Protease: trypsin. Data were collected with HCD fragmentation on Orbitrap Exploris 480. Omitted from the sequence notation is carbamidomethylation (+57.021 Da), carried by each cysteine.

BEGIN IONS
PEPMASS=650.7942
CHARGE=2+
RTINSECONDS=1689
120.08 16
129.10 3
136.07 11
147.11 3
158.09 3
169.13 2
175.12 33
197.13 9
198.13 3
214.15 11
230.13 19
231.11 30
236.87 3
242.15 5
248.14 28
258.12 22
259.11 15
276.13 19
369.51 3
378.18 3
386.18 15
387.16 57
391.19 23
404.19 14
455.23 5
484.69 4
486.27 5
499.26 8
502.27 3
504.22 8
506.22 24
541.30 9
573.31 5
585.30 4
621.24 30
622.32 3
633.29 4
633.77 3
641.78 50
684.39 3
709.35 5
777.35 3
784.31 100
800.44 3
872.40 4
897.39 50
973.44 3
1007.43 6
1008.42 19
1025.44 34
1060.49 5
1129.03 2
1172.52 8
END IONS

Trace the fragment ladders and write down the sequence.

The uncharged mass of the precursor at m/z 650.7942 (2+) is 1299.574 Da.

y series, read from the C-terminus, beginning at water plus a proton (19.018):
y1 175.12: +156.10 = R
y3 391.19: +216.07 = a gap that could be D + T, or E + S
y4 506.22: +115.03 = D
y5 621.24: +115.02 = D
y6 784.31: +163.07 = Y
y7 897.39: +113.08 = L/I
y8 1025.44: +128.05 = Q
y9 1172.52: +147.08 = F
Gap between the last y ion and the whole peptide (MH+): 128.06 = Q

b series, N-terminal end first, starting from the mass of a proton (1.007):
b2 276.13: +275.12 = a gap that could be F + Q, or K + M(+15.99)
b3 404.19: +128.06 = Q

Sequence with mass gaps: QFQLYDD(216.07 Da)R. Mass does not tell L from I, so L stands for either.

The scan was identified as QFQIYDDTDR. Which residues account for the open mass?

The gap of 216.07 is TD, calculated 216.075.
Peptide mass: 1299.573 Da (calculated).

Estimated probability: 99%
Annotation:
* 120.08 = imm(F)
* 136.07 = imm(Y)
* 158.09 = y1-NH3
* 175.12 = y1
* 214.15 = internal QI-CO
* 242.15 = internal QI
* 248.14 = a2
* 258.12 = b2-H2O
* 259.11 = b2-NH3
* 276.13 = b2
* 386.18 = b3-H2O
* 387.16 = b3-NH3
* 391.19 = y3
* 404.19 = b3
* 499.26 = b4-H2O
* 504.22 = y8-H2O++
* 506.22 = y4
* 621.24 = y5
* 641.78 = parent-H2O++
* 777.35 = b6-H2O
* 784.31 = y6
* 897.39 = y7
* 1007.43 = y8-H2O
* 1008.42 = y8-NH3
* 1025.44 = y8
* 1172.52 = y9